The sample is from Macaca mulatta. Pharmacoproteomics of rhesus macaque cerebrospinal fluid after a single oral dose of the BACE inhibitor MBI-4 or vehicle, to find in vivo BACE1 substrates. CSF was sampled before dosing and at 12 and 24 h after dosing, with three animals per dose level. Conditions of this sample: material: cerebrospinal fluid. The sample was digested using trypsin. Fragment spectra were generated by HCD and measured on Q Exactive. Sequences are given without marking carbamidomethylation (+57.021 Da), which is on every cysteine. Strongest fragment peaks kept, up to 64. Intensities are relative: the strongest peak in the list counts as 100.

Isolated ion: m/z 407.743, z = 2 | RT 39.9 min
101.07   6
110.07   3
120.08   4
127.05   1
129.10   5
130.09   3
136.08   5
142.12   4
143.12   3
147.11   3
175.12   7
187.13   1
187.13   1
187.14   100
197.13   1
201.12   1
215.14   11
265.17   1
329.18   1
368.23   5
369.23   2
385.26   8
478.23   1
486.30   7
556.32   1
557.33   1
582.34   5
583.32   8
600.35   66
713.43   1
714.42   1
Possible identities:
* TINTPLR: 99%
Modifications: none
Elemental formula: C35H63N11O11
Calculated mass: 813.4709 Da
Explained intensity: 82%
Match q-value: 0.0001
Protein match: Complement C1q B chain (C1QB, G7MHG1)
Residues: 129-135
Species: Macaca mulatta
Peak assignments: 175.12 (y1), 187.14 (a2), 197.13 (b2-H2O), 215.14 (b2), 329.18 (b3), 368.23 (y3-NH3), 385.26 (y3), 486.30 (y4), 582.34 (y5-H2O), 583.32 (y5-NH3), 600.35 (y5), 713.43 (y6)